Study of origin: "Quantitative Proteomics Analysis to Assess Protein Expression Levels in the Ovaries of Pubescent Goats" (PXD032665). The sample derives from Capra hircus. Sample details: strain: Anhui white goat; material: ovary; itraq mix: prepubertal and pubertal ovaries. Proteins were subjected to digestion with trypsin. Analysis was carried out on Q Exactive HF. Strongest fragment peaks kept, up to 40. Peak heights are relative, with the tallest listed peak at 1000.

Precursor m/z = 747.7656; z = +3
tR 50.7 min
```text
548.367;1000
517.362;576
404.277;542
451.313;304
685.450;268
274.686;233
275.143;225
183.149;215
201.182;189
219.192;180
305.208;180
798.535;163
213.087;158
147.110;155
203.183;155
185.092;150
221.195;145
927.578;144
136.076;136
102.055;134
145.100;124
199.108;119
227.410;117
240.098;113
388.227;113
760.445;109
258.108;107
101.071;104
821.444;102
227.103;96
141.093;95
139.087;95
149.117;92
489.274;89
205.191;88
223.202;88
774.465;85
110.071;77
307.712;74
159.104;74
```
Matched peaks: y1 +K(itraq8) at 451.31 | y2 +P at 548.37 | y2^2+ at 274.69 | y4 +PD at 760.45 | b1 +(itraq8)-V at 404.28 | b2 +L at 517.36 | b4 +PA at 685.45 | b5 +L at 798.54 | b6 +E at 927.58 | int. SP at 185.09 | int. PD at 213.09 | int. EQ-18 at 240.10 | int. EQ at 258.11 | imm. Q at 101.07 | imm. E at 102.06 | cleaved tag at 305.21
Best candidate: (itraq8)-VLPALEQESPIPDPK(itraq8), firm, 99%
Formula: C88[13C]14H169N23[15N]2O30
Backbone bonds with an ion: 8 of 14
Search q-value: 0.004
Neutral mass: 2240.275 Da
Order not fixed by the main ion series: P3-A4, Q7-I11, P12-D13